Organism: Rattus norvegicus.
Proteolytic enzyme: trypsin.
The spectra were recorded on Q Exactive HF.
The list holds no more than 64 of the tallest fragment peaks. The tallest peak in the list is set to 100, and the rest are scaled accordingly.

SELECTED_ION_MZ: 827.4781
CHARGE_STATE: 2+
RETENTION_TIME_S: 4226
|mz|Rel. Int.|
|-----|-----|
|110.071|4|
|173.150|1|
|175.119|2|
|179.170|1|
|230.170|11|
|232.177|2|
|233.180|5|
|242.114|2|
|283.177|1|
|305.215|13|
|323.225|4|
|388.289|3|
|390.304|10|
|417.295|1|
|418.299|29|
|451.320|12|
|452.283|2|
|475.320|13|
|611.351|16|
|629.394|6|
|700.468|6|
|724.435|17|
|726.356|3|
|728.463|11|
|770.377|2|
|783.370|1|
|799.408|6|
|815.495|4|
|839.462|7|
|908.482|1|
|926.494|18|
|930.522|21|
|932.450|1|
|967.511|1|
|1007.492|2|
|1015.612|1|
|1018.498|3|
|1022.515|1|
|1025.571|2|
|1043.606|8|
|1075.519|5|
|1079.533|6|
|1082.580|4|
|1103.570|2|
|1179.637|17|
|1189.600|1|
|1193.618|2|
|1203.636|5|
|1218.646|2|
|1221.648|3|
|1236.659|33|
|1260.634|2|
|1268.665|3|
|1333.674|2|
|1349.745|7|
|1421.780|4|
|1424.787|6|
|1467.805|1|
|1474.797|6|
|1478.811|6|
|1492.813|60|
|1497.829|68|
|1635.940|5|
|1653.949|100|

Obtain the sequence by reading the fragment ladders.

The neutral mass of the precursor (m/z 827.4781, 2+) is 1652.942 Da.

The y ladder begins at 19.018 (water plus a proton) and is read from the C-terminus:
y1 451.320: +432.302 = K(+304.21)
y2 611.351: +160.031 = C(+57.02)
y3 724.435: +113.084 = L/I
y4 839.462: +115.027 = D
y5 926.494: +87.032 = S
y6 1025.571: +99.077 = V
y7 1082.580: +57.009 = G
y8 1179.637: +97.057 = P
y9 1236.659: +57.022 = G
Last y -> MH+ (whole peptide): 417.29 = L/I with the terminal +304.21

The b-ion series, read from the N-terminus, with a start of 1.007 (one proton):
b1 418.299: +417.292 = L/I with the terminal +304.21
b2 475.320: +57.021 = G
b4 629.394: +154.074 = possibly G + P (order not shown)
b5 728.463: +99.069 = V
b6 815.495: +87.032 = S
b7 930.522: +115.027 = D
b8 1043.606: +113.084 = L/I
b9 1203.636: +160.030 = C(+57.02)
Last b ion to whole peptide (MH+, less water): 432.30 = K(+304.21)

The spectrum is assigned to (+304.21)-LGPGVSDIC(+57.02)K(+304.21), calculated mass 1652.942 Da. Telling L from I takes more than these masses.

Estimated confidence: 0.99
Assignments: 451.320 [y1 +K(+304.21)] | 611.351 [y2 +C(+57.02)] | 724.435 [y3 +I] | 839.462 [y4 +D] | 926.494 [y5 +S] | 1025.571 [y6 +V] | 1082.580 [y7 +G] | 1179.637 [y8 +P] | 1236.659 [y9 +G] | 418.299 [b1 +(+304.21)-L] | 475.320 [b2 +G] | 629.394 [b4 +PG] | 728.463 [b5 +V] | 815.495 [b6 +S] | 930.522 [b7 +D] | 1043.606 [b8 +I] | 1203.636 [b9 +C(+57.02)] | 908.482 [y5-H2O] | 1218.646 [y9-H2O] | 390.304 [a1] | 700.468 [a5] | 1015.612 [a8] | 1653.949 [precursor] | 305.215 [intact tag]